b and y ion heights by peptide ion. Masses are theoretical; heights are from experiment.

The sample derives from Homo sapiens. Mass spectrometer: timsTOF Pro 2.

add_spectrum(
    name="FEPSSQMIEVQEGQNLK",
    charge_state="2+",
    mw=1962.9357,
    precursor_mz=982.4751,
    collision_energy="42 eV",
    mz=np.array([277.118, 374.171, 374.240, 461.203, 502.298, 548.235, 559.320, 676.294, 688.362, 807.334, 816.421, 915.489, 920.418, 1044.532, 1049.461, 1148.529, 1157.616, 1276.588, 1288.657, 1405.630, 1416.715, 1503.747, 1687.832]),
    intensity=np.array([131, 473, 618, 145, 500, 315, 342, 579, 618, 158, 999, 789, 855, 946, 145, 539, 894, 394, 131, 447, 158, 460, 145]),
    assignment=["b2", "b3", "y3", "b4", "y4", "b5", "y5", "b6", "y6", "b7", "y7", "y8", "b8", "y9", "b9", "b10", "y10", "b11", "y11", "b12", "y12", "y13", "y15"]
)

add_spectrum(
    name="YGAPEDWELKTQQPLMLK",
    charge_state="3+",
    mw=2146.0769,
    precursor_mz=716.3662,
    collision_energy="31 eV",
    mz=np.array([221.092, 260.197, 292.129, 391.237, 479.773, 543.821, 600.363, 601.374, 645.804, 664.884, 729.433, 757.924, 815.437, 857.491, 879.958, 928.485, 948.373, 958.539, 964.003, 992.514, 1086.634, 1328.761]),
    intensity=np.array([288, 203, 559, 245, 483, 381, 474, 195, 313, 237, 127, 406, 517, 296, 93, 652, 169, 305, 279, 999, 423, 186]),
    assignment=["b2", "y2", "b3", "y3", "y8^2", "y9^2", "y10^2", "y5", "b11^2", "y11^2", "y6", "y12^2", "y13^2", "y7", "y14^2", "y15^2", "b8", "y8", "y16^2", "y17^2", "y9", "y11"]
)

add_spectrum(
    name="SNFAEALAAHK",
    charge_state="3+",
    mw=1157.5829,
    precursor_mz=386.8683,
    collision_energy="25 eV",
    mz=np.array([355.209, 426.246, 539.330, 610.367, 739.410]),
    intensity=np.array([703, 478, 703, 999, 380]),
    assignment=["y3", "y4", "y5", "y6", "y7"]
)

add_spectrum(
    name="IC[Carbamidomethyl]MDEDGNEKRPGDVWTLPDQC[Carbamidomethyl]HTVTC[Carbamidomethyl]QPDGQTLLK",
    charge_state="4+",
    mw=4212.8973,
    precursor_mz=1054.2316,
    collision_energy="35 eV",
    mz=np.array([520.189, 602.387, 649.232, 659.409, 764.259, 858.869, 871.488, 943.448]),
    intensity=np.array([391, 432, 338, 675, 554, 378, 999, 932]),
    assignment=["b4", "y5", "b5", "y6", "b6", "b15^2", "y8", "y16^2"]
)

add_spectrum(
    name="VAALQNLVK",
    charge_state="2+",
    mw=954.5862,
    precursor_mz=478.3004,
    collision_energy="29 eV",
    mz=np.array([242.150, 355.234, 359.265, 473.308, 483.293, 597.336, 601.367, 710.420, 714.451, 785.488, 856.525]),
    intensity=np.array([181, 323, 207, 473, 154, 173, 999, 108, 280, 599, 522]),
    assignment=["b3", "b4", "y3", "y4", "b5", "b6", "y5", "b7", "y6", "y7", "y8"]
)

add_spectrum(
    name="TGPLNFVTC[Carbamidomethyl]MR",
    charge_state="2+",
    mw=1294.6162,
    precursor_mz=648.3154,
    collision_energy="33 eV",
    mz=np.array([256.129, 369.213, 466.190, 483.256, 567.238, 630.325, 666.306, 729.393, 813.375, 927.418, 1040.502, 1121.512, 1137.554]),
    intensity=np.array([455, 250, 400, 139, 999, 61, 555, 61, 344, 255, 300, 122, 61]),
    assignment=["b3", "b4", "y3", "b5", "y4", "b6", "y5", "b7", "y6", "y7", "y8", "b10", "y9"]
)

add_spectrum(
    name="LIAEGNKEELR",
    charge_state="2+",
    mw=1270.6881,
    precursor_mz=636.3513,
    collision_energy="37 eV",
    mz=np.array([227.175, 546.288, 674.383, 788.426, 845.448, 974.490, 1045.527, 1158.611]),
    intensity=np.array([418, 343, 954, 567, 805, 373, 954, 999]),
    assignment=["b2", "y4", "y5", "y6", "y7", "y8", "y9", "y10"]
)

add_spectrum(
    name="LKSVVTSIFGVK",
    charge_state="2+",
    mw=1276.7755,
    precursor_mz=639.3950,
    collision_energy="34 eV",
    mz=np.array([242.186, 303.203, 329.218, 450.271, 563.355, 628.403, 650.387, 715.435, 751.435, 850.503, 949.572, 1036.604, 1164.699]),
    intensity=np.array([426, 213, 459, 982, 229, 205, 319, 82, 647, 516, 205, 999, 82]),
    assignment=["b2", "y3", "b3", "y4", "y5", "b6", "y6", "b7", "y7", "y8", "y9", "y10", "y11"]
)

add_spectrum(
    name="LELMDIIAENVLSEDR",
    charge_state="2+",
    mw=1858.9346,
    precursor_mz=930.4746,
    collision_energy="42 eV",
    mz=np.array([506.221, 619.305, 828.454, 832.416, 961.458, 1028.533, 1032.496, 1145.580]),
    intensity=np.array([999, 256, 717, 692, 897, 563, 282, 615]),
    assignment=["y4", "y5", "b7", "y7", "y8", "b9", "y9", "y10"]
)

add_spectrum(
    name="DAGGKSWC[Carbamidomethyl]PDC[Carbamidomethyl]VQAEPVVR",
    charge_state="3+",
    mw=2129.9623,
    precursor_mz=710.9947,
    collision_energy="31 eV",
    mz=np.array([235.658, 429.209, 431.679, 470.309, 537.719, 599.351, 617.734, 635.316, 667.269, 670.388, 702.321, 715.332, 766.816, 798.447, 862.351, 897.515, 972.956, 1057.546, 1074.431, 1172.573, 1234.462]),
    intensity=np.array([581, 112, 112, 999, 510, 449, 224, 764, 235, 632, 224, 387, 438, 500, 459, 367, 296, 285, 214, 285, 571]),
    assignment=["y4^2", "b5", "b8^2", "y4", "b10^2", "y5", "b11^2", "y11^2", "b12^2", "y6", "b7", "y12^2", "b14^2", "y7", "b8", "y8", "y17^2", "y9", "b10", "y10", "b11"]
)

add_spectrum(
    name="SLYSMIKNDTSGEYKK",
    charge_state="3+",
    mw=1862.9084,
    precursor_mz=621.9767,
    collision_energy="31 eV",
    mz=np.array([275.208, 364.187, 406.711, 438.271, 451.219, 521.246, 567.314, 577.282, 582.259, 585.293, 624.335, 641.836, 695.343, 707.356, 711.367, 750.872, 812.415, 832.403, 888.945, 927.442, 1041.485, 1052.508, 1153.556, 1169.580, 1282.664, 1413.704]),
    intensity=np.array([400, 553, 333, 140, 67, 146, 226, 80, 87, 999, 87, 346, 313, 253, 340, 626, 380, 166, 606, 67, 786, 166, 213, 353, 73, 87]),
    assignment=["y2", "b3", "y7^2", "y3", "b4", "y9^2", "y4", "b10^2", "b5", "y10^2", "y5", "y11^2", "b6", "y12^2", "y6", "y13^2", "y7", "y14^2", "y15^2", "y8", "y9", "b9", "b10", "y10", "y11", "y12"]
)